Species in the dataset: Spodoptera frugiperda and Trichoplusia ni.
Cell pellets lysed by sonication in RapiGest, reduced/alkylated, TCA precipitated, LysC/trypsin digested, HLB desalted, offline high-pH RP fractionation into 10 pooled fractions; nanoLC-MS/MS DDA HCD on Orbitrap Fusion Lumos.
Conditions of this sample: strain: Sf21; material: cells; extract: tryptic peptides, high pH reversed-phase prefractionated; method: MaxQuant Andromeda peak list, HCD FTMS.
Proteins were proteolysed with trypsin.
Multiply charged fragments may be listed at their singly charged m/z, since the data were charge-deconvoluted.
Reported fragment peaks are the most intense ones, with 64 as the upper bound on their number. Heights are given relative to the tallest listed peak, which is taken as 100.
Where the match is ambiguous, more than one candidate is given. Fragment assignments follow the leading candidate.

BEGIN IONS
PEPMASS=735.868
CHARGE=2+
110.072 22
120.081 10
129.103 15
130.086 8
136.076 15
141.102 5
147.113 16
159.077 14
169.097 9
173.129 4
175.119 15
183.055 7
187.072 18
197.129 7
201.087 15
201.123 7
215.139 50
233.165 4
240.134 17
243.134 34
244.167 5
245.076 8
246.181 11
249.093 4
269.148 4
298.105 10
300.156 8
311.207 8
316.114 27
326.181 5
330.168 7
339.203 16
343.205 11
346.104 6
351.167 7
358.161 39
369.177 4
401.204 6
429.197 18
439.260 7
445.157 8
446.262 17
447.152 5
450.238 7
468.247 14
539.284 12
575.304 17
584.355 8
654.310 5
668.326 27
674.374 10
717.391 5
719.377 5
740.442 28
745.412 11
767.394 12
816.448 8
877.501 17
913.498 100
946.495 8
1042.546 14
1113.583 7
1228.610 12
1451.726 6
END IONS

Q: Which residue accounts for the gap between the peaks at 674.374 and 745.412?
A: Spacing 71.038 -> alanine (A), residue mass 71.037.

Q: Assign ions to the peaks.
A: y1 (147.113), y2 (246.181), y4 (446.262), y5 (575.304), y6 (674.374), y7 (745.412), y8 (816.448), y9 (913.498), y10 (1042.546), y11 (1113.583), y12 (1228.610), b2 (243.134), b3 (358.161), b4 (429.197), y1-H2O (129.103), y1-NH3 (130.086), a2 (215.139), a3 (330.168), a4 (401.204), int PA-CO (141.102), int DA-CO (159.077), int PA (169.097), int DA (187.072), int AE (201.087), int PAA (240.134), int ED (245.076), int EDA-H2O (298.105), int AVE (300.156), int EDA (316.114), int PAAV (339.203), int AEPA (369.177), int EDAE (445.157), int PAAVE (468.247), int PAAVEA (539.284)

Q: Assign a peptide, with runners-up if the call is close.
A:
#1 LEDAEPAAVEAEVK: firm, 99%

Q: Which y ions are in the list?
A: y1, y2, y4, y5, y6, y7, y8, y9, y10, y11 and y12.

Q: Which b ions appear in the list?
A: b2, b3 and b4.